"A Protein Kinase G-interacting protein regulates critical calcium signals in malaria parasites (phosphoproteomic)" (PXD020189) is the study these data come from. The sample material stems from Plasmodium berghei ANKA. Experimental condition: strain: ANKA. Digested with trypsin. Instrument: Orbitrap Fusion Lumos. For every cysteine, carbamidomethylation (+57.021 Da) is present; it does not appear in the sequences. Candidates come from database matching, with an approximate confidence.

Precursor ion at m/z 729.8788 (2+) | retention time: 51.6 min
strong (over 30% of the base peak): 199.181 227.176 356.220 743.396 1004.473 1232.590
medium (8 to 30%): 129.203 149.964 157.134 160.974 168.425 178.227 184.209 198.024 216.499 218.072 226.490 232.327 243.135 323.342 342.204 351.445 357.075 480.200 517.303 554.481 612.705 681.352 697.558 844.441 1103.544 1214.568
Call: LIEVCTPEQIEK, probability 99%
Precursor error: -0.4 ppm; Bond coverage: 6 of 11; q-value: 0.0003; Protein's organism: Plasmodium berghei; Precursor neutral mass: 1457.743 Da; Order taken from the database: P7-E8, Q9-K12
Fragment annotation: a2 = 199.181, b2 = 227.176, int(IE) = 243.135, int(IEV) = 342.204, b3 = 356.220, y4 = 517.303, y6 = 743.396, y7 = 844.441, y8 = 1004.473, y9 = 1103.544, y10-H2O = 1214.568, y10 = 1232.590